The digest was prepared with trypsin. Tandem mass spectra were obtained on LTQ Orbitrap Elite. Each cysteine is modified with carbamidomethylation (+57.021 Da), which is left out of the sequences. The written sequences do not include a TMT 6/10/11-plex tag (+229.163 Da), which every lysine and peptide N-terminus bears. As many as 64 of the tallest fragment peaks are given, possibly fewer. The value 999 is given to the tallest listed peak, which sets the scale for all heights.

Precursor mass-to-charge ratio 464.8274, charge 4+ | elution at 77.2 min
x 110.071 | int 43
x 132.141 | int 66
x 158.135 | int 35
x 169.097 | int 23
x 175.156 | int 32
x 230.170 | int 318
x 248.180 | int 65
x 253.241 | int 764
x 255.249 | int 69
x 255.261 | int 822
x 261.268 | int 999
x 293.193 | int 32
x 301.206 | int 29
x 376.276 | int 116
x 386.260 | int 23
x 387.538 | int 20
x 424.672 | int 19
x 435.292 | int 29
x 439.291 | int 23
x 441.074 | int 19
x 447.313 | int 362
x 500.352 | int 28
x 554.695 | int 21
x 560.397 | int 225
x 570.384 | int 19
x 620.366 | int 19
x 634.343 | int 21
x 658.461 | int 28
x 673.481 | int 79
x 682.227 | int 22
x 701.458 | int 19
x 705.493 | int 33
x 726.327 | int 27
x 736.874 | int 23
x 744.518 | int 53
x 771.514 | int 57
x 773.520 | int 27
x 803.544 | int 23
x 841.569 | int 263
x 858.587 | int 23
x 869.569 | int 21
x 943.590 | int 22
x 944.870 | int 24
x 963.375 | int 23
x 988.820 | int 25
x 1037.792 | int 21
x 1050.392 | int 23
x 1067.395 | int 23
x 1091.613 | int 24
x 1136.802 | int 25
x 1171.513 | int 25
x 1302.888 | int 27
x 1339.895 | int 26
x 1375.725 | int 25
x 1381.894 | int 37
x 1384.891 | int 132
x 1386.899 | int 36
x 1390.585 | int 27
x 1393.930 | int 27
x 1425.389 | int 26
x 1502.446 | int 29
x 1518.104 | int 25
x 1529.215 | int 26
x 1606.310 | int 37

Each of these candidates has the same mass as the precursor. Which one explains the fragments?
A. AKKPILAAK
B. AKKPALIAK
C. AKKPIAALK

Answer B: AKKPALIAK.

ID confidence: 99%
Annotated peaks: 230.170: tag ion | 301.206: b1 | 376.276: y1 | 447.313: y2 | 560.397: y3 | 658.461: b2 | 673.481: y4 | 705.493: b7^2+ | 744.518: y5 | 841.569: y6